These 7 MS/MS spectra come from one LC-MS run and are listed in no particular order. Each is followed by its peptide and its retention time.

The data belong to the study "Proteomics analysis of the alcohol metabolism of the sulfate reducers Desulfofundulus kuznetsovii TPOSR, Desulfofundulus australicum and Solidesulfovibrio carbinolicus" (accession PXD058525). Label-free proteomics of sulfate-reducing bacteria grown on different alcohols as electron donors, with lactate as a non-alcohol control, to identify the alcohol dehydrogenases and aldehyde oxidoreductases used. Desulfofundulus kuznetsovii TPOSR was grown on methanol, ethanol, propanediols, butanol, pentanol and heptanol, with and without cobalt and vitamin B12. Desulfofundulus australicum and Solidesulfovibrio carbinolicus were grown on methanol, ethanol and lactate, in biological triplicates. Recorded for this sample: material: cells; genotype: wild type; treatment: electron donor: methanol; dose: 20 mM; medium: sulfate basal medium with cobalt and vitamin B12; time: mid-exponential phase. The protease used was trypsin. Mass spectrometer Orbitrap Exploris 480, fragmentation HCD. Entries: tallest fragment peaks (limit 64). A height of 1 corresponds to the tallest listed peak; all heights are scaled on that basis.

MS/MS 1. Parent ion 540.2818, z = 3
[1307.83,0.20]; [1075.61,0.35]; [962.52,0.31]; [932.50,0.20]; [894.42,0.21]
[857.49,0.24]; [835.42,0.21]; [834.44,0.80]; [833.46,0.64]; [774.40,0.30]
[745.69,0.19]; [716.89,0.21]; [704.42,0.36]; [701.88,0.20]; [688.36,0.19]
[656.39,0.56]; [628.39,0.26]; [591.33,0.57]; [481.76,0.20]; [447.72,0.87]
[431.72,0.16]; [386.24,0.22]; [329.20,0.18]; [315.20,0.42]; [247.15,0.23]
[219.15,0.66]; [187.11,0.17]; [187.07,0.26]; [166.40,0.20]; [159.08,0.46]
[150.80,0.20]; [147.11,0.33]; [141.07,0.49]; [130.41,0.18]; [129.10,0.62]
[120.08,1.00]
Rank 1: ADDEILKFWDAPAK 0.99
Peak identities: Imm-F (120.08), y1-H2O (129.10), y1 (147.11), a2 (159.08), b2 (187.07), y3 (315.20), y4 (386.24), y8++ (481.76), y12++ (716.89), y13++ (774.40), y7 (834.44), b8 (932.50), y8 (962.52), y9 (1075.61)
Elution time: 35.4 minutes

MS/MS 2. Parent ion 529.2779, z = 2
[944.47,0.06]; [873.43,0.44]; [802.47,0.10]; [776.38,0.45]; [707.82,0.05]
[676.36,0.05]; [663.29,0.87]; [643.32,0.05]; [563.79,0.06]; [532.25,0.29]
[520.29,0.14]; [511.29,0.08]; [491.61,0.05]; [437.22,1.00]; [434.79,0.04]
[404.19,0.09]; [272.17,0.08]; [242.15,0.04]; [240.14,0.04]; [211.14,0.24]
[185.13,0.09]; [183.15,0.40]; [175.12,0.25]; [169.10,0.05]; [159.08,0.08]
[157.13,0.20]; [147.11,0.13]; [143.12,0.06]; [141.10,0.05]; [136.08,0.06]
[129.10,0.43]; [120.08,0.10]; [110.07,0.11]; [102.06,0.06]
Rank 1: LAPLMQNDR 0.99
Peak identities: internal-AP-CO (141.10), a2 (157.13), internal-AP (169.10), y1 (175.12), internal-PL-CO (183.15), b2 (185.13), internal-PL (211.14), y3 (404.19), y7++ (437.22), y4 (532.25), y5 (663.29), y6 (776.38), y7 (873.43), y8 (944.47)
Elution time: 18.4 minutes

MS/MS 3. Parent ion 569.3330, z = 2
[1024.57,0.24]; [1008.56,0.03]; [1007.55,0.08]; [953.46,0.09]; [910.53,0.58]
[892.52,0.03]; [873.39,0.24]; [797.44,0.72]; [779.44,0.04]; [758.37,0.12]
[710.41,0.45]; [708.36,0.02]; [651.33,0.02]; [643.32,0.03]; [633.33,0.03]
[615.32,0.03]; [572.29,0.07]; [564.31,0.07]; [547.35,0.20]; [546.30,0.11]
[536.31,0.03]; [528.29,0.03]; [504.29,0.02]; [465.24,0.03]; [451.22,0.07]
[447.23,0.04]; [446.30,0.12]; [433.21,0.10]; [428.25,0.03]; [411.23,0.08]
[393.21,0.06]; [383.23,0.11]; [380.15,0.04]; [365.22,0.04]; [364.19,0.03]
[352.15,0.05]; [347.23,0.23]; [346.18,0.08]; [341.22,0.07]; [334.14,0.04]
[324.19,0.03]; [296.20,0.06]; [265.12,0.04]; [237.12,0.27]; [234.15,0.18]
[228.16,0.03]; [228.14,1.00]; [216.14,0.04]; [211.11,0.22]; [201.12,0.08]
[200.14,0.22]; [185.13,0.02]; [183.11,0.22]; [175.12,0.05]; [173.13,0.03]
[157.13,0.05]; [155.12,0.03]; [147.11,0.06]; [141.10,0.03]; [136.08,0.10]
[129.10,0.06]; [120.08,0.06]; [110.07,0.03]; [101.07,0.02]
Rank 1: LNLSYTVLSK 0.99
Peak identities: y1-H2O (129.10), Imm-Y (136.08), y1 (147.11), internal-LS-CO (173.13), internal-LS-H2O (183.11), a2 (200.14), internal-LS (201.12), b2-NH3 (211.11), y2-H2O (216.14), b2 (228.14), y2 (234.15), b3-NH3 (324.19), internal-SYT-H2O (334.14), b3 (341.22), internal-LSY-H2O (346.18), y3 (347.23), internal-SYT (352.15), internal-LSY (364.19), b4-NH3 (411.23), b4 (428.25), y4 (446.30), internal-SYTV (451.22), internal-LSYT (465.24), y5 (547.35), y6 (710.41), y7-H2O (779.44), y7 (797.44), y8-H2O (892.52), y8 (910.53), y9-NH3 (1007.55), y9 (1024.57)
Likely interfering peptide: TYDWYAYR (2+), giving y1 (175.12), b2 (265.12), b3 (380.15), y4 (572.29), y5 (758.37), y6 (873.39)
Elution time: 29.2 minutes

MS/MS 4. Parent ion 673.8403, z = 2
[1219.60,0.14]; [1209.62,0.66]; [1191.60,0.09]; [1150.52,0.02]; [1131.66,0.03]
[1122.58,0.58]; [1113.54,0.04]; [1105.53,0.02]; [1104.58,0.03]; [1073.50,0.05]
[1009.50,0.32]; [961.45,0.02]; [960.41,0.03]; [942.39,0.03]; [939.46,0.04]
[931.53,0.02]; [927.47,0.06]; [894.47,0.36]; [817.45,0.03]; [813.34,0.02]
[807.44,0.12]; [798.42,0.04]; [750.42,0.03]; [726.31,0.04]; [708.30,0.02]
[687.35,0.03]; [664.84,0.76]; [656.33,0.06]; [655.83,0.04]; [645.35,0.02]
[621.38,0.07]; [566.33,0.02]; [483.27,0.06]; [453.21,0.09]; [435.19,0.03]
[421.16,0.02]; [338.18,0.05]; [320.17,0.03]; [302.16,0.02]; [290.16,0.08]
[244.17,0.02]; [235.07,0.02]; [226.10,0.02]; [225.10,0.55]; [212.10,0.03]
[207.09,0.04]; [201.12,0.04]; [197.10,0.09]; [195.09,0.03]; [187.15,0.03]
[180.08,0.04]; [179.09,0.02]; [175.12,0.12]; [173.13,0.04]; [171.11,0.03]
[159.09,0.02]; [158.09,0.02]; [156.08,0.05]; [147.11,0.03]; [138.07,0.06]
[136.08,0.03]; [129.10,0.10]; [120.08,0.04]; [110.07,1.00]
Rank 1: HSLDSGESFIVR 0.99
Peak identities: Imm-H (110.07), Imm-F (120.08), y1-NH3 (158.09), internal-SL-CO (173.13), y1 (175.12), a2 (197.10), internal-SL (201.12), b2-H2O (207.09), b2 (225.10), b2 13C (226.10), b3-H2O (320.17), b3 (338.18), b4 (453.21), y5 (621.38), precursor-H2O++ (664.84), b7-H2O (708.30), b7 (726.31), y6 (750.42), y7 (807.44), b8 (813.34), y8 (894.47), b9-H2O (942.39), b9 (960.41), y9 (1009.50), b10 (1073.50), y10-H2O (1104.58), y10 (1122.58), y11-H2O (1191.60), y11 (1209.62)
Elution time: 22.0 minutes

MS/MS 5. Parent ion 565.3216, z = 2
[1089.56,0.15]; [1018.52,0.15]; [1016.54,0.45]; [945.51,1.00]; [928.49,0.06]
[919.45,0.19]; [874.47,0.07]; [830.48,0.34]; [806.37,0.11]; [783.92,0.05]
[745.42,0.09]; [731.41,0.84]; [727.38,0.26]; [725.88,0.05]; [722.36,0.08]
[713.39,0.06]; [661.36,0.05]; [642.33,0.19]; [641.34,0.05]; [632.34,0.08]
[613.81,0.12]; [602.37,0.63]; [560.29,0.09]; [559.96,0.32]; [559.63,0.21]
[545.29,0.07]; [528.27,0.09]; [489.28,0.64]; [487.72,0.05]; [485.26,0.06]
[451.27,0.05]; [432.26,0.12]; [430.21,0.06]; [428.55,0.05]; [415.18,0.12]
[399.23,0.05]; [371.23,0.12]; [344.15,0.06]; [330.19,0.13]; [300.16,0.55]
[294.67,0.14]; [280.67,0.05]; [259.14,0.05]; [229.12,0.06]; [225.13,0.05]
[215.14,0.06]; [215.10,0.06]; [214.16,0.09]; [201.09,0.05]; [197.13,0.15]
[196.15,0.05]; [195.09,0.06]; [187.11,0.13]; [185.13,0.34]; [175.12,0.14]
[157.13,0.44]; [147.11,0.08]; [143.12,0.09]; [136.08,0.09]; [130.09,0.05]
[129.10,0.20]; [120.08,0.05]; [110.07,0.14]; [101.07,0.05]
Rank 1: IADVEIGGVTR 0.90
Peak identities: a2 (157.13), y1 (175.12), b2 (185.13), internal-DV-CO (187.11), internal-DV (215.10), internal-VE (229.12), y2-NH3 (259.14), b3 (300.16), internal-DVE (344.15), a4 (371.23), b4 (399.23), internal-ADVE (415.18), y4 (432.26), y5 (489.28), b5 (528.27), y6 (602.37), y7-H2O (713.39), y7 (731.41), y8 (830.48), y9-NH3 (928.49), y9 (945.51), y10 (1016.54)
Elution time: 22.8 minutes

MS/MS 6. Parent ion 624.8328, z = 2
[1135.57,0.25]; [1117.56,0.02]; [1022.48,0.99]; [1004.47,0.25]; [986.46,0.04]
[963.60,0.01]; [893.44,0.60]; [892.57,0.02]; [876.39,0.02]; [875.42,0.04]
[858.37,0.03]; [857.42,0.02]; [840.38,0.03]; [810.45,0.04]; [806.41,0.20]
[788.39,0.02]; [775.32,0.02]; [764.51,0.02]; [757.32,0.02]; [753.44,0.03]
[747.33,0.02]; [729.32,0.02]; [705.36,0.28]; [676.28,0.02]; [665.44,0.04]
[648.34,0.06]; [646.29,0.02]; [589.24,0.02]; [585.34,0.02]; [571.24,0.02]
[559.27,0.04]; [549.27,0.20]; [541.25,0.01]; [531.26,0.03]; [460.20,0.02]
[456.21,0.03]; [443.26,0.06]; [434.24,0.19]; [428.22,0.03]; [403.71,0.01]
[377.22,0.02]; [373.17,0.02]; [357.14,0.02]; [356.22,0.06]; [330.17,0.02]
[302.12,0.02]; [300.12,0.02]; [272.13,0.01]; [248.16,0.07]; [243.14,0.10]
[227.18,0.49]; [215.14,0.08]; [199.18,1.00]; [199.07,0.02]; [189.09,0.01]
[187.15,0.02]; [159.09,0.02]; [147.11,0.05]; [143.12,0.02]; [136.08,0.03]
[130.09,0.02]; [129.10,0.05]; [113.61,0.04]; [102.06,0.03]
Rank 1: ILESTGVDWTK 0.99
Peak identities: Imm-E (102.06), y1-H2O (129.10), y1-NH3 (130.09), y1 (147.11), Imm-W (159.09), internal-ST (189.09), a2 (199.18), internal-LE-CO (215.14), b2 (227.18), internal-LE (243.14), y2 (248.16), internal-GVD (272.13), internal-DW (302.12), internal-LES (330.17), b3 (356.22), internal-TGVD (373.17), y7++ (403.71), y3 (434.24), y4-H2O (531.26), y4 (549.27), y5 (648.34), y6 (705.36), y7-H2O (788.39), y7 (806.41), y8 (893.44), y9-H2O (1004.47), y9 (1022.48), y10-H2O (1117.56), y10 (1135.57)
Elution time: 26.5 minutes

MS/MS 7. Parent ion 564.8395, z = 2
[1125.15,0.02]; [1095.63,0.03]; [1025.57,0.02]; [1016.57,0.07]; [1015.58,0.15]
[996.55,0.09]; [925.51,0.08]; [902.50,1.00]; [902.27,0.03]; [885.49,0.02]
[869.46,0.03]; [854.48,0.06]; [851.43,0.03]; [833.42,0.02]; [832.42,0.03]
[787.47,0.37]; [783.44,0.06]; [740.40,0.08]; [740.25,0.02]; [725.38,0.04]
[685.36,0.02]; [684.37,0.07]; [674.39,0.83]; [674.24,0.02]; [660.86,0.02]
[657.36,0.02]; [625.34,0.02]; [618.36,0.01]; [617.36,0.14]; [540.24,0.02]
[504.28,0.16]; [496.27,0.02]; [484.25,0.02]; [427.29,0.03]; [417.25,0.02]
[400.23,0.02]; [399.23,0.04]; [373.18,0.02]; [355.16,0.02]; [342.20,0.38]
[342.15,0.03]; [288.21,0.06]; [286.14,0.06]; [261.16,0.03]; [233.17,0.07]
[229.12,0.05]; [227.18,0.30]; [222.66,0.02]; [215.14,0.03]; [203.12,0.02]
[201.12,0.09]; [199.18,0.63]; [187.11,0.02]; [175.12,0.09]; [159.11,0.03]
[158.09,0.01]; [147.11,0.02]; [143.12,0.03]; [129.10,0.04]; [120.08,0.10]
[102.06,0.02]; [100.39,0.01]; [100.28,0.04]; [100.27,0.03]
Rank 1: LLDIGLSELR 0.99
Peak identities: Imm-E (102.06), y1-NH3 (158.09), y1 (175.12), a2 (199.18), internal-LS (201.12), b2 (227.18), internal-LD (229.12), internal-DIG (286.14), y2 (288.21), b3 (342.20), y3 (417.25), y4 (504.28), y5 (617.36), y6-NH3 (657.36), y6 (674.39), y7 (787.47), y8 (902.50), y9 (1015.58)
Likely interfering peptide: ILSVGEVAAAVTVEAHK (3+), giving y1 (147.11), y4 (484.25), y6 (684.37), y7 (783.44), y8 (854.48), y9 (925.51), y10 (996.55)
Elution time: 35.8 minutes